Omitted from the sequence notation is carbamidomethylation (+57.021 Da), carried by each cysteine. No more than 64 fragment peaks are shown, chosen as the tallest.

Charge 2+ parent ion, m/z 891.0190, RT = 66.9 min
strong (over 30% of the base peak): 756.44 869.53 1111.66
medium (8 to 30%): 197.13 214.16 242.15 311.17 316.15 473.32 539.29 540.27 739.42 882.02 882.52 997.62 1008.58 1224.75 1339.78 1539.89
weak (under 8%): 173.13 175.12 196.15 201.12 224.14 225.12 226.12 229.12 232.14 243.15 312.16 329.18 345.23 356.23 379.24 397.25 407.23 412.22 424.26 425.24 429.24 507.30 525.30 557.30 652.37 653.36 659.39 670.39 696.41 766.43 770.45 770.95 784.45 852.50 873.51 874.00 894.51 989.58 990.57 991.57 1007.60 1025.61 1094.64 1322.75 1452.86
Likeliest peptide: QLSLDINKLPGEKLGR (very high, 99%)
Modifications: none | Elemental formula: C78H137N23O24 | Monoisotopic mass: 1780.0207 Da | Cleavages seen: 13 of 15 | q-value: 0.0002 | Neutral mass: 1780.023 Da | Order not shown by the fragments: Q1-L2, G11-E12
Annotated peaks: 173.13 int LS-CO; 175.12 y1; 201.12 int LS; 214.16 a2; 224.14 b2-H2O; 225.12 b2-NH3; 229.12 int LD; 232.14 y2; 242.15 b2; 243.15 int NK; 311.17 b3-H2O; 312.16 b3-NH3; 316.15 int SLD; 329.18 b3; 345.23 y3; 356.23 int INK; 412.22 int PGEK; 424.26 b4-H2O; 425.24 b4-NH3; 429.24 int LSLD; 473.32 y4; 525.30 int PGEKL; 539.29 b5-H2O; 540.27 b5-NH3; 557.30 b5; 652.37 b6-H2O; 659.39 y6; 670.39 b6; 739.42 y7-NH3; 756.44 y7; 770.45 y14++; 770.95 y14++ isotope; 852.50 y8-NH3; 869.53 y8; 882.02 parent-H2O++; 882.52 parent-NH3++; 894.51 b8-H2O; 997.62 y9; 1007.60 b9-H2O; 1008.58 b9-NH3; 1025.61 b9; 1094.64 y10-NH3; 1111.66 y10; 1224.75 y11; 1322.75 y12-NH3; 1339.78 y12; 1452.86 y13; 1539.89 y14

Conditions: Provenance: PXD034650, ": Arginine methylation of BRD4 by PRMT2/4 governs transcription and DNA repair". Species sampled: Homo sapiens. The sample: strain: HEK293T; material: Myc-BRD4 immunoprecipitate gel band; genotype: overexpression of Myc-BRD4. Protein cleavage by trypsin. The instrument in this experiment was Orbitrap Fusion Lumos; ions were fragmented by HCD.